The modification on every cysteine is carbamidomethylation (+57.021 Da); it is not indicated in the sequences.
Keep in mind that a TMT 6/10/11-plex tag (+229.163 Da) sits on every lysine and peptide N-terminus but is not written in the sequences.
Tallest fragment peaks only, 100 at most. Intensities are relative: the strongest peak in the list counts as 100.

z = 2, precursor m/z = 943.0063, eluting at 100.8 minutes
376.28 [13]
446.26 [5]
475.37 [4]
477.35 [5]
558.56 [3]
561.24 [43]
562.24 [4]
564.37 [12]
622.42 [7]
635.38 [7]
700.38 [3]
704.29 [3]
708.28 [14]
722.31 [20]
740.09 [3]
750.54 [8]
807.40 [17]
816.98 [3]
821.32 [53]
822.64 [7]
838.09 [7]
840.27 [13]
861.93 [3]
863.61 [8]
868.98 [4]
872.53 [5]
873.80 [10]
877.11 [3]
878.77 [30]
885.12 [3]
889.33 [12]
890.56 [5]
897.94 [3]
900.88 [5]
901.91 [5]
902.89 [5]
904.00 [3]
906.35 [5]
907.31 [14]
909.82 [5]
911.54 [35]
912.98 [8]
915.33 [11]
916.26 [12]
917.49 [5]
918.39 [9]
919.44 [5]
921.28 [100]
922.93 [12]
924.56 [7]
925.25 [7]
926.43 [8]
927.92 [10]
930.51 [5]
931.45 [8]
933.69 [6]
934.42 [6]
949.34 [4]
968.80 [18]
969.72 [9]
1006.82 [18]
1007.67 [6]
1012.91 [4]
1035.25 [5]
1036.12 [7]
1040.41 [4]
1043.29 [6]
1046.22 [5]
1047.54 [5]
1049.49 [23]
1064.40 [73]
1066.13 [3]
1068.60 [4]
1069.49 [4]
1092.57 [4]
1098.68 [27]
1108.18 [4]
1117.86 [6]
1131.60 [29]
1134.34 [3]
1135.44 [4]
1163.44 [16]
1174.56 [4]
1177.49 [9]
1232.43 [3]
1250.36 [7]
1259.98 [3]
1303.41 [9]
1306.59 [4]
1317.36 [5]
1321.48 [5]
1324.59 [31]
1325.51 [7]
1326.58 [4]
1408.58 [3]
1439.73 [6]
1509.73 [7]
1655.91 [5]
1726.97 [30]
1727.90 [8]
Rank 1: SEDFLQDVSASTK
Match probability: 99%
PTMs: only the fixed ones; Chemical formula: C76[13C]8H135N17[15N]2O29; Calculated mass: 1883.9882 Da; Precursor mass error: +5.2 ppm; Matched intensity: 34%; Organism: Homo sapiens; Observed mass: 1883.998 Da; Termini: one end was not made by the enzyme
Interpreted peaks: y8 or b7 1064.40, b5 or y6 821.32, b3 561.24, y10 1324.59, y5 722.31, b8 1163.44, b4 708.28, y1 376.28, y3 564.37, y9 1177.49, y7-18 918.39, b6-18 931.45, y4 635.38, y10 13C 1325.51, b12 1509.73, y11 1439.73, y2 477.35, b2 446.26, b10 1321.48, b6 949.34, b3 13C 562.24, y10-18 1306.59, a8 1135.44, b11 1408.58, b9-18 1232.43, y5-18 704.29

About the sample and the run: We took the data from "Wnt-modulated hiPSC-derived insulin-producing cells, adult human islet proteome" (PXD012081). Organism(s): Homo sapiens. The sample: run type: fraction series; material: hiPSC-derived pancreatic endocrine cells and adult pancreatic islets (mixed in TMT pool); extract: basic pH reversed-phase peptide fraction. For digestion, trypsin was used. Recorded with CID fragmentation (instrument: Orbitrap Fusion). Fragment tolerance: 0.5 m/z.